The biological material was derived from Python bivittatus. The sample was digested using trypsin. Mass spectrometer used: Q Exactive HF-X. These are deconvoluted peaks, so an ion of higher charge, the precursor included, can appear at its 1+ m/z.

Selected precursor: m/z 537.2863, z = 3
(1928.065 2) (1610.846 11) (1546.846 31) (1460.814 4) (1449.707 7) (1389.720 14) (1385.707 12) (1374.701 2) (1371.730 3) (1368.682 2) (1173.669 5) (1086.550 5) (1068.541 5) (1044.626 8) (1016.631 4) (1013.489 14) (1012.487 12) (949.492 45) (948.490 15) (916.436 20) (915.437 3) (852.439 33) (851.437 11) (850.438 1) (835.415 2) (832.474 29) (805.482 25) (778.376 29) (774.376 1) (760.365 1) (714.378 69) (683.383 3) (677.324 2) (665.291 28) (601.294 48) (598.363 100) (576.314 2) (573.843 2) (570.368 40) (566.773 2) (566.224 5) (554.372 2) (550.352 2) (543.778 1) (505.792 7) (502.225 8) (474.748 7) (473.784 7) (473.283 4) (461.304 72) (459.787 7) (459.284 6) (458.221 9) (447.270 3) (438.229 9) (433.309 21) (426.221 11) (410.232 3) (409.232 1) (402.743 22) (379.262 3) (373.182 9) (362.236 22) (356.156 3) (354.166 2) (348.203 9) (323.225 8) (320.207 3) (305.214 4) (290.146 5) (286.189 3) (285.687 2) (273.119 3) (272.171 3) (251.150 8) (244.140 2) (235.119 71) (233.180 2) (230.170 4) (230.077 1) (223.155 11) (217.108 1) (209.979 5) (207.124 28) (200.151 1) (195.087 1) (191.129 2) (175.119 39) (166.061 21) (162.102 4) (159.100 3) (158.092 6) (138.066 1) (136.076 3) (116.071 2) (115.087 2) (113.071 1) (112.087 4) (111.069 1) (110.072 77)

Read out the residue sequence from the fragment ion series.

The precursor at m/z 537.2863 with charge 3+ has a neutral mass of 1608.837 Da.

y series | from C-terminus | start H2O + H+ (19.018):
y1 175.119: +156.101 = R
y2 290.146: +115.027 = D
y4 566.224: +276.078 = a gap that may be E + M(+15.99) (this step gives no order)
y5 665.291: +99.067 = V
y6 778.376: +113.085 = L/I
y7 915.437: +137.061 = H
y8 1012.487: +97.050 = P
Remainder from the last y ion to MH+: 597.36 = a gap that may be H + R, after taking off the terminal +304.21 (this step gives no order)

b ions in order from the N-terminus, measured from a proton (1.007):
b1 362.236: +361.229 = G with the terminal +304.21
b2 461.304: +99.068 = V
b3 598.363: +137.059 = H
b5 832.474: +234.111 = a gap that may be A + Y, or F + S, or H + P (this step gives no order)
b7 1044.626: +212.152 = a gap that may be L/I + V (this step gives no order)
b8 1173.669: +129.043 = E
Beyond the last b ion, up to the whole peptide (MH+, less water): 418.16 = unidentified residues

b 1173.669 plus y 290.146 differs from the neutral mass plus two protons by 147.04 = M(+15.99)

Peptide: [TMTpro]-GVHPHIVEM[Oxidation]DR | calculated mass: 1608.837 Da. These steps cannot tell L from I.

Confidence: 99%
Interpreted peaks: {"immonium H": 110.072, "immonium R-NH3": 112.087, "y_1-NH3": 158.092, "y_1": 175.119, "internal HP-CO": 207.124, "internal HI-CO": 223.155, "internal HP": 235.119, "internal HI": 251.150, "y_2-NH3": 273.119, "y_2": 290.146, "whole tag": 305.214, "internal PHI": 348.203, "b_1": 362.236, "y_3-CH4SO": 373.182, "y_7-CH4SO(2+)": 426.221, "a_2": 433.309, "internal PHIV": 447.270, "y_7(2+)": 458.221, "b_2": 461.304, "b_6(2+)": 473.283, "y_4-CH4SO": 502.225, "y_4": 566.224, "a_3": 570.368, "internal PHIVE": 576.314, "b_3": 598.363, "y_5-CH4SO": 601.294, "y_5": 665.291, "y_6-CH4SO": 714.378, "y_6-H2O": 760.365, "y_6": 778.376, "b_5": 832.474, "y_7-CH4SO": 851.437, "y_7": 915.437, "y_8-CH4SO": 948.490, "y_8": 1012.487, "y_8+i": 1013.489, "a_7": 1016.631, "b_7": 1044.626, "b_8": 1173.669, "b_10-CH4SO": 1371.730}